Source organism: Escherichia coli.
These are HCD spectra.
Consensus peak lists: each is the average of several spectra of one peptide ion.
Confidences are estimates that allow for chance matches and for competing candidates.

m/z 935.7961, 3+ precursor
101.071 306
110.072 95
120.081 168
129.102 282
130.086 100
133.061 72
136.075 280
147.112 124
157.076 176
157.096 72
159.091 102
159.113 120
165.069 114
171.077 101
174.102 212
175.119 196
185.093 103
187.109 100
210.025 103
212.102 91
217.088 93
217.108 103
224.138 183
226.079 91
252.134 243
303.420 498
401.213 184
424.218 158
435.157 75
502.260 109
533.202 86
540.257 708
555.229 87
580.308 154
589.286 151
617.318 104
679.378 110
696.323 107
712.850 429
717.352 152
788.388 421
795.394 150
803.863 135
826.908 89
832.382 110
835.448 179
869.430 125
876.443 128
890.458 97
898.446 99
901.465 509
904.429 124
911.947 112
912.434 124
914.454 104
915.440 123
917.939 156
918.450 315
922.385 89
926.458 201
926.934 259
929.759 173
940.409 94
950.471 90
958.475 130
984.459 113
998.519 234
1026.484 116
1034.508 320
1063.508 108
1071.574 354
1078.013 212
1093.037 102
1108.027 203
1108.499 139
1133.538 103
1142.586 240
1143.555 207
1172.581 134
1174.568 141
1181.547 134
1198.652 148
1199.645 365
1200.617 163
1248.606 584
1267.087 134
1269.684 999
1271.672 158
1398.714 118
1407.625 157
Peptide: SVFQDSQRC[Carbamidomethyl]WIQAGAGIIAQSTPER
Confidence: 99%
Modified residues: carbamidomethylation on C9
Formula: C120H189N37O39S
Share of listed intensity explained: 29%
Cleavages seen: 14 of 24
Ions assigned:
101.071	Imm-Q
120.081	Imm-F
159.091	Imm-W
159.113	a2
175.119	y1
187.109	b2
401.213	y3
502.260	y4
589.286	y5
717.352	y6
788.388	y7
803.863	b13++
832.382	b14++
901.465	y8
929.759	p-H2O+++
998.519	y18-H2O++
1071.574	y10
1108.499	b9
1142.586	y11
1143.555	b21-H2O++
1172.581	y21++
1199.645	y12
1398.714	y14
1407.625	b11